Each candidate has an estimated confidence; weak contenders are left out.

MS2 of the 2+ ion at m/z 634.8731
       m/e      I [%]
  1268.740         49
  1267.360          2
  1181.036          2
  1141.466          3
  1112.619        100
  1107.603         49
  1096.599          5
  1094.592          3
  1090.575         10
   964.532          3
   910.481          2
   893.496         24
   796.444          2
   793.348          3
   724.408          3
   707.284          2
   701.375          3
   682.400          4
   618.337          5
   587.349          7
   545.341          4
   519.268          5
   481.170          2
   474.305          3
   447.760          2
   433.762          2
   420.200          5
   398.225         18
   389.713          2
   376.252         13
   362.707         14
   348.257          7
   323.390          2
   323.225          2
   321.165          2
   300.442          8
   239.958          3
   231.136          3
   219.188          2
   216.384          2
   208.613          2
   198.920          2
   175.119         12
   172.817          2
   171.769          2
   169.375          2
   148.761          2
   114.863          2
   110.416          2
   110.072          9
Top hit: [TMTpro]-APNHAVVTR, probability 0.99
Modifications: a TMTpro tag on the N-terminus
Monoisotopic mass: 1267.7322 Da
Protein's organism: Homo sapiens
Observed mass: 1267.732 Da
Peak assignments:
mz,ion
175.119,y1
474.305,y4
545.341,y5
682.400,y6
796.444,y7
893.496,y8
376.252,b1
587.349,b3
724.408,b4
362.707,b4++
398.225,b5++
447.760,b6++
389.713,b5-NH3++
348.257,a1
1268.740,precursor
420.200,PNHA internal
519.268,PNHAV internal
618.337,PNHAVV internal
110.072,Imm-H

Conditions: The sample was taken from Homo sapiens. The peptides come from proteins digested with trypsin. Data were collected on Q Exactive HF-X. Charge deconvolution was applied to those fragments whose charge was readable.